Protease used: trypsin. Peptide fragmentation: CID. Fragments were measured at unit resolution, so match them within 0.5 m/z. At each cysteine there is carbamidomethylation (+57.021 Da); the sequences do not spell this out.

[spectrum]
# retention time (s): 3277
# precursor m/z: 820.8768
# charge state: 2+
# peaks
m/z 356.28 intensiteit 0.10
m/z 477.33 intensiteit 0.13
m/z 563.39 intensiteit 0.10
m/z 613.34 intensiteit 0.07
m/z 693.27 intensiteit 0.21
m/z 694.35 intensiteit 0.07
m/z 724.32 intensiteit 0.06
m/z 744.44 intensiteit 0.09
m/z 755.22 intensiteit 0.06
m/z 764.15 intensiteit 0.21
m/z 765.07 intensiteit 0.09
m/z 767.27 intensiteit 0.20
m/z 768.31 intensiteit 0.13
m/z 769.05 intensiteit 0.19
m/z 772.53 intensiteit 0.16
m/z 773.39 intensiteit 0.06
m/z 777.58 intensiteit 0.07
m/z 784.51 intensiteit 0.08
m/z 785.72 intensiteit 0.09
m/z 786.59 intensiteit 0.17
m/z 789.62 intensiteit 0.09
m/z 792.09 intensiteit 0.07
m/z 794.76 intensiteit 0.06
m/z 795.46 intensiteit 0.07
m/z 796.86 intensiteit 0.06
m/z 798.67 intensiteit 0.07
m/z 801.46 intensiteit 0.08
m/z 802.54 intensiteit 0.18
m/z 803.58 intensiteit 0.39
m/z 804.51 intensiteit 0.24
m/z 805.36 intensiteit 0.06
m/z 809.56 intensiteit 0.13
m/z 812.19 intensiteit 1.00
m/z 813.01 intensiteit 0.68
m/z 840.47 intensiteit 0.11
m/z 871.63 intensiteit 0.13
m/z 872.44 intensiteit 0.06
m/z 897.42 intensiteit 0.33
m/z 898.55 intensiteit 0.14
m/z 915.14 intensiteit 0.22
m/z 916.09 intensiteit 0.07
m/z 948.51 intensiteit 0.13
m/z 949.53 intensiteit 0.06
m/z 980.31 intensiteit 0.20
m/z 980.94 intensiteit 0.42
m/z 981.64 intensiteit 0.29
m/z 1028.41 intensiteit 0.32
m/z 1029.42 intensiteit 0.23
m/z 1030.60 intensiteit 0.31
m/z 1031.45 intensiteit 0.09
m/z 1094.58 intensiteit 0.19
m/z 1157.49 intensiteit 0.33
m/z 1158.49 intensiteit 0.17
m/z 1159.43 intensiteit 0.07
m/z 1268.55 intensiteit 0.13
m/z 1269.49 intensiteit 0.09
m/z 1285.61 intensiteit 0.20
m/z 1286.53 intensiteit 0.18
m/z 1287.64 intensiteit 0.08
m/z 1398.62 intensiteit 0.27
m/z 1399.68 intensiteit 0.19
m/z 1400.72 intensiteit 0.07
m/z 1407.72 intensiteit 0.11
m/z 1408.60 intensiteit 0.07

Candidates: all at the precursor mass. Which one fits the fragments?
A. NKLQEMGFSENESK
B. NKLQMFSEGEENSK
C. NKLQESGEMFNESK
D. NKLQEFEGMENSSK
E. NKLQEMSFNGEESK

Candidate A, NKLQEMGFSENESK. Matched ions (b and y): 15 for A, 8 for B, 10 for C, 8 for D and 10 for E.

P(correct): 90%
Peak annotations: precursor-H2O++ at 812.19 | y8 at 897.42 | y10 at 1157.49 | y9 at 1028.41 | y12 at 1398.62 | y9 13C at 1029.42 | y13++ at 764.15 | y6 at 693.27 | y11 at 1285.61 | y12 13C at 1399.68 | y11 13C at 1286.53 | y10 13C at 1158.49 | y8 13C at 898.55 | y11-NH3 at 1268.55 | b8 at 948.51 | y4 at 477.33 | b12 at 1407.72 | y7 at 840.47 | b3 at 356.28 | b6 at 744.44 | y11-NH3 13C at 1269.49 | b7 at 801.46 | b7-NH3 at 784.51 | b12 13C at 1408.60 | b5 at 613.34 | y6 13C at 694.35 | b8 13C at 949.53